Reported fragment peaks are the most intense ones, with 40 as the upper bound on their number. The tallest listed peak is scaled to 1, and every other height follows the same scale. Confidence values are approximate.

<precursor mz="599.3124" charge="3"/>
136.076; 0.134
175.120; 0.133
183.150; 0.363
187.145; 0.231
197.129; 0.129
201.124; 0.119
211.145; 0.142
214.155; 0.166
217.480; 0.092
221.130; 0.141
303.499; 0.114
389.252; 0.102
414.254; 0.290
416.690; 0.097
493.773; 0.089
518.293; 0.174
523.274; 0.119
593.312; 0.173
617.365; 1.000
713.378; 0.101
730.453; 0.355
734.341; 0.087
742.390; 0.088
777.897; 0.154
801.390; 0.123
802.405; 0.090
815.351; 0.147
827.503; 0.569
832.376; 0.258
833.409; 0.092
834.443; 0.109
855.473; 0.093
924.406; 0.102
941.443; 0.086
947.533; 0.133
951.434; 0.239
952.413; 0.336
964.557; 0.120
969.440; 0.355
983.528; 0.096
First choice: QLEINPDHPIVETLR with a sodium ion in place of a proton (+21.982 Da); the site is not settled (confidence 0.90)
Species: Drosophila melanogaster
Observed mass: 1794.915 Da
Identified fragments:
136.076; 0.134 n/a
175.120; 0.133 y1
183.150; 0.363 int(PI-CO)
187.145; 0.231 n/a
197.129; 0.129 n/a
201.124; 0.119 n/a
211.145; 0.142 int(PI)
214.155; 0.166 a2
217.480; 0.092 n/a
221.130; 0.141 n/a
303.499; 0.114 n/a
389.252; 0.102 y3
414.254; 0.290 y7 2+
416.690; 0.097 n/a
493.773; 0.089 n/a
518.293; 0.174 y4
523.274; 0.119 n/a
593.312; 0.173 parent-H2O 3+
617.365; 1.000 y5
713.378; 0.101 y12 2+
730.453; 0.355 y6
734.341; 0.087 n/a
742.390; 0.088 n/a
777.897; 0.154 y13 2+
801.390; 0.123 n/a
802.405; 0.090 b14-H2O 2+
815.351; 0.147 b7-NH3
827.503; 0.569 y7
832.376; 0.258 b7
833.409; 0.092 n/a
834.443; 0.109 y14 2+
855.473; 0.093 n/a
924.406; 0.102 n/a
941.443; 0.086 a8
947.533; 0.133 y8-NH3
951.434; 0.239 b8-H2O
952.413; 0.336 b8-NH3
964.557; 0.120 y8
969.440; 0.355 b8
983.528; 0.096 n/a

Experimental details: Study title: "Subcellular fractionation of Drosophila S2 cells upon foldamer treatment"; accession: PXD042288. The biological source of the sample is Drosophila melanogaster. Proteins were digested with trypsin. The instrument was Q Exactive HF, and the fragmentation method was HCD.